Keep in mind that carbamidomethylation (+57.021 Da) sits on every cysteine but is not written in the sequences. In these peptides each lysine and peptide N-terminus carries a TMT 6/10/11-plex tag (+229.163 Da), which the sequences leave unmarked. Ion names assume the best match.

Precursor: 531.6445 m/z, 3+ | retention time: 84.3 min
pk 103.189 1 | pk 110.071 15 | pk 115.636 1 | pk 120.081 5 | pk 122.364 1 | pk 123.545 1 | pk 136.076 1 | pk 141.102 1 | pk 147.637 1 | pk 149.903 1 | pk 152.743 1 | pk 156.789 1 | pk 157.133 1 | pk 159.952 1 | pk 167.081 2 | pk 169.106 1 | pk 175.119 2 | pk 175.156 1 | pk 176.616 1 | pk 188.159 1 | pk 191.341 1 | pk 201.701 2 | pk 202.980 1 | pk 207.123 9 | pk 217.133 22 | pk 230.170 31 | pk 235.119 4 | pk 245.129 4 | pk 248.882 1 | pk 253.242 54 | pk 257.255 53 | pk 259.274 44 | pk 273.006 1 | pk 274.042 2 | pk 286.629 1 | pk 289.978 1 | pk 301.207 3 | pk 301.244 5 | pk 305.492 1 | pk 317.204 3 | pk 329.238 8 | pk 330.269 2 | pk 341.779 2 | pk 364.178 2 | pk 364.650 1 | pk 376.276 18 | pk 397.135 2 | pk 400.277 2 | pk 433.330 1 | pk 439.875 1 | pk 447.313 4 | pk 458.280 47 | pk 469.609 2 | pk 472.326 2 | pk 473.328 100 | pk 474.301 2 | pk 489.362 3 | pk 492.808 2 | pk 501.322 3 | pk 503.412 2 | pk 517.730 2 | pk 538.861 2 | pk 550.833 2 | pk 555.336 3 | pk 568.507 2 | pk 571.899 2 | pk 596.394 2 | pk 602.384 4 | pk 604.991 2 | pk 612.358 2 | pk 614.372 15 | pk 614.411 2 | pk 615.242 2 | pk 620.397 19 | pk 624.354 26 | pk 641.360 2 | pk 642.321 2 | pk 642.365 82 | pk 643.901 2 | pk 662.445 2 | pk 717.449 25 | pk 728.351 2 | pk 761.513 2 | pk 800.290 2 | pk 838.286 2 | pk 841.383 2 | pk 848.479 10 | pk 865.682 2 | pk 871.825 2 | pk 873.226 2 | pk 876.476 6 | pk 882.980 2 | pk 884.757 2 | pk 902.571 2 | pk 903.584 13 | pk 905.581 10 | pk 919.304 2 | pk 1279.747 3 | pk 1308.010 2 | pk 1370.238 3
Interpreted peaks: 376.276 = y1 +K, 473.328 = y2 +P, 620.397 = y3 +F, 717.449 = y4 +P, 329.238 = b1 +V, 458.280 = b2 +E, 555.336 = b3 +P, 642.365 = b4 +S, 876.476 = b6 +PH, 602.384 = y3-H2O, 624.354 = b4-H2O, 301.244 = a1, 614.372 = a4, 848.479 = a6, 207.123 = internal PH-CO, 217.133 = internal PF-CO, 235.119 = internal PH, 245.129 = internal PF, 110.071 = H immonium, 120.081 = F immonium, 230.170 = tag ion
Sequence: VEPSPHPFPK, almost certain
PTMs: only the fixed ones; Monoisotopic mass: 1591.9128 Da; Precursor mass error: -0.7 ppm; Observed mass: 1591.912 Da; Residues the ladder does not order: P5-H6

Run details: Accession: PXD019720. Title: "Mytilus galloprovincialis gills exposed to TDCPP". Biological source: Mytilus galloprovincialis. Proteins were subjected to digestion with trypsin. Which instrument? LTQ Orbitrap Elite.